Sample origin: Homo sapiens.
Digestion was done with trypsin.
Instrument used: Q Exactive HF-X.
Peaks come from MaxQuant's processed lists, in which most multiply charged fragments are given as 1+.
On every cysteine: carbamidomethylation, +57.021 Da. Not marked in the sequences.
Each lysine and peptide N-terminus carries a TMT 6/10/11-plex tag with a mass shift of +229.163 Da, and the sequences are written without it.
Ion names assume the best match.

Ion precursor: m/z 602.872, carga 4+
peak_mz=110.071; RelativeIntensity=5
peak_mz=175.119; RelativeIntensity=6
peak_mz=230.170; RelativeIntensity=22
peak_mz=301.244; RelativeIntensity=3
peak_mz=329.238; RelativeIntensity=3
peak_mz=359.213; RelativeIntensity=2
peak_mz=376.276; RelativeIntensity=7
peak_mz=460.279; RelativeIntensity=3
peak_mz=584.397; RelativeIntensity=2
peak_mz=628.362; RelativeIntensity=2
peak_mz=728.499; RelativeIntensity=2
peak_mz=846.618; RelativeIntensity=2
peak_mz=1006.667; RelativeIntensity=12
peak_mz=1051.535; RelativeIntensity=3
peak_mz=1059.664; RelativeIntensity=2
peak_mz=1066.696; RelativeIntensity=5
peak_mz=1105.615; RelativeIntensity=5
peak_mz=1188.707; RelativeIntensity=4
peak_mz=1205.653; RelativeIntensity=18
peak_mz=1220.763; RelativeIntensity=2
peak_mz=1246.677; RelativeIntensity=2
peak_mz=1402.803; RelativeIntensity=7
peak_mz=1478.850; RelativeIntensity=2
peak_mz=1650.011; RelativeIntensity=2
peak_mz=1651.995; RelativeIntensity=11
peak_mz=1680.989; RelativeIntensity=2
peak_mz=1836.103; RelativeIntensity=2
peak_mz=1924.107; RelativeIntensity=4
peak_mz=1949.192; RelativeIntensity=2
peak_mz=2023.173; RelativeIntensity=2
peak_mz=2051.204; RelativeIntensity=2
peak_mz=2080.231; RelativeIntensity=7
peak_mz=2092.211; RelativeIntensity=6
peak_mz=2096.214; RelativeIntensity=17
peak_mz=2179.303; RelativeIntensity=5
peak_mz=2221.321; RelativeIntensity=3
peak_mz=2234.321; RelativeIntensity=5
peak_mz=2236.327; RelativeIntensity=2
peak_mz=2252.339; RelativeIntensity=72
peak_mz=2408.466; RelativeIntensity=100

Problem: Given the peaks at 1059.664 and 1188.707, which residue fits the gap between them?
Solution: For a gap of 129.043, the match is glutamate (E), with residue mass 129.043.

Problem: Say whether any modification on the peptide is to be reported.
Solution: No reportable modification.

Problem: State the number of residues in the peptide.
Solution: Peptide length = 13 residues.

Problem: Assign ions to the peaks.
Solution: p at 2408.466, intact tag at 230.170, y5 at 1006.667, b8 at 1402.803, y12 at 2080.231, y1 at 376.276, b6 at 1188.707, b1 at 329.238, a1 at 301.244, b2 at 460.279, b5 at 1059.664, y7 at 1220.763, y9 at 1478.850, y11 at 1949.192, y10 at 1836.103

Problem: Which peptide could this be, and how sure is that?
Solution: VMIKEEVDSSVKK
Conf.: 0.99

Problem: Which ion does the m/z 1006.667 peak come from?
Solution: At m/z 1006.667: y5, corresponding to the last 5 residues (SSVKK), charge 1+.

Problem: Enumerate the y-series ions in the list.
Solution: y1, y5, y7, y9, y10, y11 and y12.

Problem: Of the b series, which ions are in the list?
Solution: b1, b2, b5, b6 and b8.

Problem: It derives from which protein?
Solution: SPATS2-like protein (SPATS2L, Q9NUQ6), residues 240 to 252.